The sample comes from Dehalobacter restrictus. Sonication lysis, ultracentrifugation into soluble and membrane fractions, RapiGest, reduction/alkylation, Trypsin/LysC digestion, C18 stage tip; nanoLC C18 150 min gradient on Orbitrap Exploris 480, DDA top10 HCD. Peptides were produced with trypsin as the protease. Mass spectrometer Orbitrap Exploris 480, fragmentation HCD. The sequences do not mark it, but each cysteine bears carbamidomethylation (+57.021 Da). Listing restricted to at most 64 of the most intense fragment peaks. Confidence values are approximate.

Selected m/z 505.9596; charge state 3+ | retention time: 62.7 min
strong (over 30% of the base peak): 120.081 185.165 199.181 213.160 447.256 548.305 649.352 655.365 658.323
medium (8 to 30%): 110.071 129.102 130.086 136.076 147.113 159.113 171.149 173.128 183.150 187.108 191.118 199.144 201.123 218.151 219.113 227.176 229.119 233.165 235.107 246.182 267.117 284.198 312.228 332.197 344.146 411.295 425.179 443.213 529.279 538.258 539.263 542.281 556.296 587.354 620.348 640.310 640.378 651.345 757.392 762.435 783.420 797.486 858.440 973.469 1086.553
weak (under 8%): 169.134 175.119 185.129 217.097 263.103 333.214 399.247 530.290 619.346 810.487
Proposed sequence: VLVVEDVITTGGSVK (high)
Modified residues: none
Chemical formula: C67H118N16O23
Monoisotopic mass: 1514.8556 Da
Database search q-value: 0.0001
Organism: Dehalobacter restrictus
Precursor neutral mass: 1514.857 Da
Residues the ladder does not order: V1-L2, E5-D6
Explained peaks:
* 129.102 = y1-H2O+
* 130.086 = y1-NH3+
* 147.113 = y1+
* 185.165 = a2+
* 187.108 = y4-NH3++
* 213.160 = b2+
* 246.182 = y2+
* 312.228 = b3+
* 333.214 = y3+
* 344.146 = int(VED)
* 411.295 = b4+
* 443.213 = int(VVED)
* 447.256 = y5+
* 530.290 = y6-H2O+
* 548.305 = y6+
* 649.352 = y7+
* 655.365 = b6+
* 762.435 = y8+